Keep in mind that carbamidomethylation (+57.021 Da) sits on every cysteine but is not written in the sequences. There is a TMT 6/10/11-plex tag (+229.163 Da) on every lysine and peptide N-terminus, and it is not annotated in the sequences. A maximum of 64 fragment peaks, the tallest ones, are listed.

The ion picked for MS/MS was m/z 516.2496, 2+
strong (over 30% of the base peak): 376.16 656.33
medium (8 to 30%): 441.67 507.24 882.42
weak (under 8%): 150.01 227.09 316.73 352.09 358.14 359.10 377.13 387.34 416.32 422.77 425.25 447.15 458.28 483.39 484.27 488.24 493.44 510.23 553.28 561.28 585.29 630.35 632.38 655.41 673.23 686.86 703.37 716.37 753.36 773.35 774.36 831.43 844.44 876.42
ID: EPEAPEM
Estimated confidence: 0.95
Modifications: only the fixed ones; Molecular formula: C41[13C]4H71N8[15N]O16S; Monoisotopic mass: 1030.4844 Da; Precursor mass error: +0.2 ppm; Bonds covered: 5 of 6; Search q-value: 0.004; Source protein: Septin-9 (SEPTIN9, Q9UHD8); Precursor neutral mass: 1030.485 Da; Order not shown by the fragments: P2-E3
Fragment matches: 150.01 -> y1, 358.14 -> y3-H2O, 376.16 -> y3, 377.13 -> y3 iso1, 447.15 -> y4, 507.24 -> precursor-H2O^2+, 585.29 -> b3, 656.33 -> b4, 673.23 -> y6, 753.36 -> b5, 882.42 -> b6

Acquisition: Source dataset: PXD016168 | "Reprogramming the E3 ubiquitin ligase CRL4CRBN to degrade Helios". The sample was prepared from Homo sapiens. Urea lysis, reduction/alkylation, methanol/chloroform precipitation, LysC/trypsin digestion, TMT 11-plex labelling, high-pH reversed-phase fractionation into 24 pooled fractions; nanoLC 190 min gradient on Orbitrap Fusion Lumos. Cleavage enzyme: trypsin. Spectra from Orbitrap Fusion Lumos, fragmentation method CID. Fragment tolerance: 0.5 m/z.